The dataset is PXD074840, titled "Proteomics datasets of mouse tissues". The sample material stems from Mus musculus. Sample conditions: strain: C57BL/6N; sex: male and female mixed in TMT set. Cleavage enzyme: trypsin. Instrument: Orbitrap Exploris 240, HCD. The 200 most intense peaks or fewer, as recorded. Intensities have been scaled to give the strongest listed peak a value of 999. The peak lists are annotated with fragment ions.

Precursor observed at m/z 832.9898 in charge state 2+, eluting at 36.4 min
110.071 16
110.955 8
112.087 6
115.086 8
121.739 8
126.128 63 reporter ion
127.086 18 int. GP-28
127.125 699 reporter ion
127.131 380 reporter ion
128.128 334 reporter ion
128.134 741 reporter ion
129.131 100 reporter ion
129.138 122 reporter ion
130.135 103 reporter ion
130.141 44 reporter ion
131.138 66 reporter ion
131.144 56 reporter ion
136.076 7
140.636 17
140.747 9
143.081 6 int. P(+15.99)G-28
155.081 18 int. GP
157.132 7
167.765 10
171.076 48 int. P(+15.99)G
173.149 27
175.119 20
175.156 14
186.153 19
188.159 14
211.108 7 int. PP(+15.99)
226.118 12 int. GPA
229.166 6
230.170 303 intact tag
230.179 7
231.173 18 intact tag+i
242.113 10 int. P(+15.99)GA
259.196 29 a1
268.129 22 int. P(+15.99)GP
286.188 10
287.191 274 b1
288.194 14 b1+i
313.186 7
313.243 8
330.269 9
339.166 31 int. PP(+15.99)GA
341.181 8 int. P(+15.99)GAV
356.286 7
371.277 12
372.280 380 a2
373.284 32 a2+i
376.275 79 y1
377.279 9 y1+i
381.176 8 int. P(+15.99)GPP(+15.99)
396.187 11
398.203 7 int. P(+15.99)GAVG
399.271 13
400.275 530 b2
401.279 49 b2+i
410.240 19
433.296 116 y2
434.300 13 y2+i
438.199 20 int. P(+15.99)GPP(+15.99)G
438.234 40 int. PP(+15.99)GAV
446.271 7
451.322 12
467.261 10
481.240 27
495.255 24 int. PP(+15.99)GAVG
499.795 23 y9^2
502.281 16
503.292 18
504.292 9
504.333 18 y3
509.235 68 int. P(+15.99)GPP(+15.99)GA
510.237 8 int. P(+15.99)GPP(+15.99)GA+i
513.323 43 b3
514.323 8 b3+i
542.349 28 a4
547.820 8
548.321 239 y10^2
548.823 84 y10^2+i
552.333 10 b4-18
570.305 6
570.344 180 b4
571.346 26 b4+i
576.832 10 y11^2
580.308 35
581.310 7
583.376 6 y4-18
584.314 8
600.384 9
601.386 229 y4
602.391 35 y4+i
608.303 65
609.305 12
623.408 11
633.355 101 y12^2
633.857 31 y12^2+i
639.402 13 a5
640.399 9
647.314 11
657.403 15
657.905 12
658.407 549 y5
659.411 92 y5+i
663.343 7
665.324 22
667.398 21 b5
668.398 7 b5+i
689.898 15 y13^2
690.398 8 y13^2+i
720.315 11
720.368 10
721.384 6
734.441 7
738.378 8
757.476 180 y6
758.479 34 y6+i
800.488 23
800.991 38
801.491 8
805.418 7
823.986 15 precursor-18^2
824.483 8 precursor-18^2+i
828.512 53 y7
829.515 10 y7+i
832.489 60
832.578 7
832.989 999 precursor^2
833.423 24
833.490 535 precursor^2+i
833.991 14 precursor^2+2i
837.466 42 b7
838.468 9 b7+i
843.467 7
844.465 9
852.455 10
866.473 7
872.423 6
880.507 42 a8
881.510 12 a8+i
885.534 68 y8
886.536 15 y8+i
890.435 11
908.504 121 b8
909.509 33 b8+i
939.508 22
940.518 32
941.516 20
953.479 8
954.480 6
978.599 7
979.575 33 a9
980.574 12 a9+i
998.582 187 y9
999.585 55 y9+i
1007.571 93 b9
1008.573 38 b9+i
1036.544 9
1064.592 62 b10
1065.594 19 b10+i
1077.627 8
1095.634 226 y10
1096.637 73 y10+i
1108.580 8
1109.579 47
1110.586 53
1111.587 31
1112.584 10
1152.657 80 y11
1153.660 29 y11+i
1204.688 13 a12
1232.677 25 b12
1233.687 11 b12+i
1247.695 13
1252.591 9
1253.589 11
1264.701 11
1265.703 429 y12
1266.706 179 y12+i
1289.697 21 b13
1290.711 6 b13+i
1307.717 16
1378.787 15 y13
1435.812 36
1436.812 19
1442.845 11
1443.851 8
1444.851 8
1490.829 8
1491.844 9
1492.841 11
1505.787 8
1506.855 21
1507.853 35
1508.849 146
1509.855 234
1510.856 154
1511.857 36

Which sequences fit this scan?
#1 (+229.16)-GLP(+15.99)GPP(+15.99)GAVGPAGK(+229.16) 0.90

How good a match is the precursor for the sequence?
From the calculated m/z, 832.9904, an error of -0.8 ppm follows.

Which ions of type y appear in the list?
y1, y2, y3, y4, y5, y6, y7, y8, y9, y10, y11, y12 and y13.

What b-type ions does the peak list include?
b1, b2, b3, b4, b5, b7, b8, b9, b10, b12 and b13.